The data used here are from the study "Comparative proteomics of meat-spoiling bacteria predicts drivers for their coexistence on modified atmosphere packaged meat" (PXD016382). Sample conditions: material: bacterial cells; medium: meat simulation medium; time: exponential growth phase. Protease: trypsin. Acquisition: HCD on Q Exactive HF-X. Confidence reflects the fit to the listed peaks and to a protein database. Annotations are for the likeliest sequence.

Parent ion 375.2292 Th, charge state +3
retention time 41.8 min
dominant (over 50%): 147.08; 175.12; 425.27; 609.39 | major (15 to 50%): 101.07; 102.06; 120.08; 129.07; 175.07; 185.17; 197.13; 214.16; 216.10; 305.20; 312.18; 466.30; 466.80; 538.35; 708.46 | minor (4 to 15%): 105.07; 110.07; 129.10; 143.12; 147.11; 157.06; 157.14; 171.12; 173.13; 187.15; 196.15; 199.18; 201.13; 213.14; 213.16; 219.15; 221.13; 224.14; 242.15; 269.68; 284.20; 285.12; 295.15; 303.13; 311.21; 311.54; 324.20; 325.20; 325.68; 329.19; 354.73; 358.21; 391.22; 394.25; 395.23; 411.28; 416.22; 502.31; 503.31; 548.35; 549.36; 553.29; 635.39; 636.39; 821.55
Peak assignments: 175.12: y1 +R, 312.18: y2 +H, 425.27: y3 +I, 213.14: y3++, 538.35: y4 +I, 269.68: y4++, 609.39: y5 +A, 305.20: y5++, 708.46: y6 +V, 354.73: y6++, 821.55: y7 +L, 411.28: y7++, 175.07: b2 +SS, 303.13: b3 +Q, 416.22: b4 +L, 295.15: y2-NH3, 466.80: y8-NH3++, 157.06: b2-H2O, 285.12: b3-H2O, 147.08: a2, 143.12: internal VA-CO, 171.12: internal VA, 185.17: internal LV-CO, 213.16: internal LV, 214.16: internal QL-CO, 216.10: internal SQ, 242.15: internal QL, 284.20: internal LVA, 329.19: internal SQL, 101.07: imm(Q), 110.07: imm(H)
Best candidate: SSQLVAIIHR
Confidence in the match: 0.99
Modifications: none; Molecular formula: C49H86N16O14; Monoisotopic mass: 1122.6509 Da; Intensity explained: 68%; Cleavages seen: 8 of 9; Protein: YkuJ family protein (RAK27_07410, A0AAW9JXX5); Residues: 3-12